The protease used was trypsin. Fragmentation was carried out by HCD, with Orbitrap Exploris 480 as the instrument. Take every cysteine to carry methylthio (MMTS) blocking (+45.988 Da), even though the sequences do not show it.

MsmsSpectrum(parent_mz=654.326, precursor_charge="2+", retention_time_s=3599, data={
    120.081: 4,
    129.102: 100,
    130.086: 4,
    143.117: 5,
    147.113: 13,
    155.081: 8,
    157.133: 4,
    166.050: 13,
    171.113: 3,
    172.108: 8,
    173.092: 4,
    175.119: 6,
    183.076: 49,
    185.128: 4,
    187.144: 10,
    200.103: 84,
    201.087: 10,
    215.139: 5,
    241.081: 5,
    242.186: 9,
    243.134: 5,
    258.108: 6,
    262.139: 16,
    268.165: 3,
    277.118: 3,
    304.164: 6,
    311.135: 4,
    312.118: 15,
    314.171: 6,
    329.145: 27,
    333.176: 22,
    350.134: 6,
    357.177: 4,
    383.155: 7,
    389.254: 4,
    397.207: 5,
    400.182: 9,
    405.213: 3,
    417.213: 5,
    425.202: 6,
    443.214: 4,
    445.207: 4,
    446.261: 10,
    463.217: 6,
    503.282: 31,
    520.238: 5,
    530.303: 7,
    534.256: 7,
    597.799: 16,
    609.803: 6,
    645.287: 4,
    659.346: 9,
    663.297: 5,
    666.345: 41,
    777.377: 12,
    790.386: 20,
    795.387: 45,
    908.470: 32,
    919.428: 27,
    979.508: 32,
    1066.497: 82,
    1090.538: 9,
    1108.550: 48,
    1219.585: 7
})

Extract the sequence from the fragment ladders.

Precursor neutral mass is 1306.637 Da (m/z 654.326, charge state 2+).

The y ions, taken from the C-terminus, build up from water plus a proton (19.018):
y1 147.113: +128.095 = K
y2 262.139: +115.026 = D
y3 333.176: +71.037 = A
y4 446.261: +113.085 = L/I
y5 503.282: +57.021 = G
y6 666.345: +163.063 = Y
y7 795.387: +129.042 = E
y8 908.470: +113.083 = L/I
y9 979.508: +71.038 = A
y10 1108.550: +129.042 = E
From the final y ion to the full peptide (MH+): 199.09 = a gap that could be A + Q

b ions read from the N-terminal end; the starting point is a proton (1.007):
b2 200.103: +199.096 = a gap that could be A + Q
b3 329.145: +129.042 = E
b4 400.182: +71.037 = A

Together the steps give [gap 199.096]EALEYGLADK, with each open stretch written as its mass. L = Leu or Ile.

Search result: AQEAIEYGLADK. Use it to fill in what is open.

Gap 199.096 -> AQ (199.096)
Its calculated mass is 1306.640 Da, and the precursor gives 1306.637.

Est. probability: 99%
Ions assigned: y1-18 129.10, b2 200.10, b2-17 183.08, y10 1108.55, y7 795.39, y6 666.35, y9 979.51, y8 908.47, y5 503.28, b3 329.15, y3 333.18, y2 262.14, b3-17 312.12, y1 147.11, y7-18 777.38, y4 446.26, int. EA 201.09, b4 400.18, y10-18 1090.54, a2 172.11, b4-17 383.16, y11-17 1219.59, y11-18^2+ 609.80, int. QE 258.11, int. EYG 350.13, int. IEYG 463.22, int. EAI 314.17, int. IE 243.13, int. GL-28 143.12, int. IE-28 215.14, int. GLAD 357.18, int. AI-28 157.13, int. AI 185.13, int. EAIE 443.21, int. EA-28 173.09, y1-17 130.09, b3-18 311.14, int. GL 171.11, int. YGLA 405.21